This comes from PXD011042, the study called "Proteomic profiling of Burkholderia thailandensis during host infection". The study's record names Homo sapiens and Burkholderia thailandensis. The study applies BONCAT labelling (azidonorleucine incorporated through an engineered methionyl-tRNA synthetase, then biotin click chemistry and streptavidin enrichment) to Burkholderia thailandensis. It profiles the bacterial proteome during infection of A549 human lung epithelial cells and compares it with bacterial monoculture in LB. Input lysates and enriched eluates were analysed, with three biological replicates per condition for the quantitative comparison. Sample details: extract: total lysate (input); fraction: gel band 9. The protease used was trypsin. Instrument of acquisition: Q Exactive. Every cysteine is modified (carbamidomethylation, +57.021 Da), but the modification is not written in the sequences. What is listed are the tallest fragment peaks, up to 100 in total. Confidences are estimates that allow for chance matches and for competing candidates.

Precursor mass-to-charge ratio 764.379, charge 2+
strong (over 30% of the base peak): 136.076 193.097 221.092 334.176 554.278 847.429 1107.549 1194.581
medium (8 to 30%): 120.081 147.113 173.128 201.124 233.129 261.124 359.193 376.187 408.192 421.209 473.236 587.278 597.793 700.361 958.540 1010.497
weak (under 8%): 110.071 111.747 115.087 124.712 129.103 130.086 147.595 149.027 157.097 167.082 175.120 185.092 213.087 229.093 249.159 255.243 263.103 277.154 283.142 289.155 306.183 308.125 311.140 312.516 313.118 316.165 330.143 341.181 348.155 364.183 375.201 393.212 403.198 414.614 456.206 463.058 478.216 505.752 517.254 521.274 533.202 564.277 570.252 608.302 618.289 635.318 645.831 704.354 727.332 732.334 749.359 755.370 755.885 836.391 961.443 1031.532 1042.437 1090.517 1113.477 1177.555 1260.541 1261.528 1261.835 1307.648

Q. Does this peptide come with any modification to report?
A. Nope.

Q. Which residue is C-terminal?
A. The residue is lysine (K).

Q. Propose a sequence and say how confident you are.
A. GYLSPYFINNPDK [almost certain, 99%]

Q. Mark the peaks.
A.
147.113 → y1 +K
359.193 → y3 +PD
473.236 → y4 +N
587.278 → y5 +N
700.361 → y6 +I
847.429 → y7 +F
1010.497 → y8 +Y
505.752 → y8^2+
1107.549 → y9 +P
554.278 → y9^2+
1194.581 → y10 +S
597.793 → y10^2+
221.092 → b2 +GY
334.176 → b3 +L
421.209 → b4 +S
129.103 → y1-H2O
130.086 → y1-NH3
341.181 → y3-H2O
456.206 → y4-NH3
570.252 → y5-NH3
1090.517 → y9-NH3
1177.555 → y10-NH3
316.165 → b3-H2O
403.198 → b4-H2O
193.097 → a2
306.183 → a3
393.212 → a4
755.370 → precursor-H2O^2+
157.097 → internal-SP-CO
167.082 → internal-SP-H2O
173.128 → internal-LS-CO
185.092 → internal-SP
201.124 → internal-LS
213.087 → internal-PD
229.093 → internal-NN
233.129 → internal-PY-CO
249.159 → internal-YL-CO
261.124 → internal-PY
277.154 → internal-YL
283.142 → internal-YF-CO
311.140 → internal-YF
330.143 → internal-SPY-H2O
348.155 → internal-SPY
375.201 → internal-FIN
408.192 → internal-PYF
521.274 → internal-PYFI
635.318 → internal-PYFIN
749.359 → internal-PYFINN
120.081 → imm(F)
136.076 → imm(Y)

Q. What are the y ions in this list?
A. y1, y3, y4, y5, y6, y7, y8, y9 and y10.

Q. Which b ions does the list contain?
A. b2, b3 and b4.

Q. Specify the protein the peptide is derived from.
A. Chaperonin GroEL (groEL, P58723, Burkholderia thailandensis), residues 198 to 210.

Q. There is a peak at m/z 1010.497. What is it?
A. m/z 1010.497: y8, the last 8 residues (YFINNPDK), charge 1+.